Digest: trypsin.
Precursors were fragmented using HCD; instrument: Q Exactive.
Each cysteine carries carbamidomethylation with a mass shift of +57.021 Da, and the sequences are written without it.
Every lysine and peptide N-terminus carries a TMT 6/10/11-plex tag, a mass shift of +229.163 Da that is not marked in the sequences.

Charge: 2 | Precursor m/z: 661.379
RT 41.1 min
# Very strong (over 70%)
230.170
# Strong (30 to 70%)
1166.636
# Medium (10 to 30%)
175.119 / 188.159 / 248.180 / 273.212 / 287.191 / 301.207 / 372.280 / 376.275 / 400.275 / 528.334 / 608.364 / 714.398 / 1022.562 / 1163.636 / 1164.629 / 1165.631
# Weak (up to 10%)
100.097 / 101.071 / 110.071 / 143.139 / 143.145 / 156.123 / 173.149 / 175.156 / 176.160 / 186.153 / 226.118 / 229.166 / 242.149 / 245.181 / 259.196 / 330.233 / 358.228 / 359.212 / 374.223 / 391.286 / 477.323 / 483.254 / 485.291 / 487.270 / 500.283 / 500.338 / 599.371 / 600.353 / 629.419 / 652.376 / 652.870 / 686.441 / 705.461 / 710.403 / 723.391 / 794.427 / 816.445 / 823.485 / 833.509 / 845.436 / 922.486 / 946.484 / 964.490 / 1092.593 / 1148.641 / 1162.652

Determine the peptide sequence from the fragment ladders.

Neutral mass 1320.743 Da (precursor m/z 661.379, 2+).

y ladder (C-terminus first), start = water + proton (19.018):
y1 376.275: +357.257 = K(+229.16)
y2 477.323: +101.048 = T
y3 608.364: +131.041 = M
y4 723.391: +115.027 = D
y5 794.427: +71.036 = A
y6 922.486: +128.059 = Q
The gap from the last y ion to the whole peptide (MH+) is 399.26, which corresponds to possibly A + V, or G + L/I, after taking off the terminal +229.16 (order not shown)

Stepping through the b ions from the N-terminus, beginning from a proton (1.007):
b1 287.191: +286.184 = G with the terminal +229.16
b2 400.275: +113.084 = L/I
b3 528.334: +128.059 = Q
b4 599.371: +71.037 = A
b5 714.398: +115.027 = D
b6 845.436: +131.038 = M
b7 946.484: +101.048 = T
Step from the final b ion to the whole peptide (MH+ - H2O): 357.26 = K(+229.16)

Result: GIQADMTK, 1320.748 Da (calculated). Telling L from I takes more than these masses.

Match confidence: high
Fragment ions:
- immonium Q, 101.07
- tag ion, 230.17
- a1, 259.20
- b1, 287.19
- a2, 372.28
- y1, 376.28
- b2, 400.28
- y2, 477.32
- a3, 500.34
- b3, 528.33
- b4, 599.37
- y3, 608.36
- p-H2O^2, 652.38
- p-NH3^2, 652.87
- b5, 714.40
- y4, 723.39
- y5, 794.43
- b6, 845.44
- y6, 922.49
- b7, 946.48